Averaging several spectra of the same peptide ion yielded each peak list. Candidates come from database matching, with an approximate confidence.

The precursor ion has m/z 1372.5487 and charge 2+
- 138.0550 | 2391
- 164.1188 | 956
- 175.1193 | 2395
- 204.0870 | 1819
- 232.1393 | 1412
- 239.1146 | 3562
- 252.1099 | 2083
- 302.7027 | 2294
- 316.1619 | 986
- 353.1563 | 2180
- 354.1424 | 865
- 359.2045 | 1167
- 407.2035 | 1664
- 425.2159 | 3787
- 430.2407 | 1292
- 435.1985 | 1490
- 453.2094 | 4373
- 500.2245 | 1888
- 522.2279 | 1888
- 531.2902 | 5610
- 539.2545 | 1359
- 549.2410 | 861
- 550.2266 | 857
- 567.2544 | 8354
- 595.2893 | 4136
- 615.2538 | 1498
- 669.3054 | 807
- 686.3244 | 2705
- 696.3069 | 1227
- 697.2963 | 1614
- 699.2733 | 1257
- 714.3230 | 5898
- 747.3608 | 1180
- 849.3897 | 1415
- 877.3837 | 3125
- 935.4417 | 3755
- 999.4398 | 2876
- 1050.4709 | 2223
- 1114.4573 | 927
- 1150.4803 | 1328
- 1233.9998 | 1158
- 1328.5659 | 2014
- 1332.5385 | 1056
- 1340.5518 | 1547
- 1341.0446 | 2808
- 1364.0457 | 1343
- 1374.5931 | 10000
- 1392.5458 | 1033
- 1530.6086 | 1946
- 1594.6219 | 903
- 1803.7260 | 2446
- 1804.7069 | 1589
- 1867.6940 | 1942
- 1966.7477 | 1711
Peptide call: VDTHNFYGTDSDYDDSTTDTATM[Oxidation]R
Conf.: 90%
PTMs: oxidation on M23
Elemental formula: C112H162N30O49S
Share of listed intensity explained: 75%
Bonds covered: 10 of 23
Protein match: Catecholate siderophore receptor Fiu (fiu, P75780)
Position in protein: 290-313
Taxon: Escherichia coli
Order taken from the database: V1-H4, G8-D10, S11-D12, Y13-D14, S16-D19, T20-M23
Annotation: 175.1193 -> y1, 239.1146 -> TH internal, 252.1099 -> HN internal, 353.1563 -> THN internal, 354.1424 -> DTH internal, 359.2045 -> y3-CH4SO, 425.2159 -> a4, 430.2407 -> y4-CH4SO, 435.1985 -> b4-H2O, 453.2094 -> b4, 500.2245 -> THNF internal, 531.2902 -> y5-CH4SO, 539.2545 -> a5, 549.2410 -> b5-H2O, 550.2266 -> b5-NH3, 567.2544 -> b5, 595.2893 -> y5, 686.3244 -> a6, 696.3069 -> b6-H2O, 697.2963 -> b6-NH3, 714.3230 -> b6, 747.3608 -> y7-CH4SO, 849.3897 -> a7, 877.3837 -> b7, 935.4417 -> y9-CH4SO, 999.4398 -> y9, 1050.4709 -> y10-CH4SO, 1114.4573 -> y10, 1150.4803 -> b10, 1328.5659 -> y12-CH4SO, 1340.5518 -> p-CH4SO++, 1341.0446 -> p-CH4SO++ M+1, 1364.0457 -> p-NH3++, 1392.5458 -> y12, 1530.6086 -> y14-CH4SO, 1594.6219 -> y14, 1803.7260 -> y17-CH4SO, 1804.7069 -> y17-CH4SO M+1, 1867.6940 -> y17

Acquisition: Organism of origin: Escherichia coli. Fragmentation | HCD.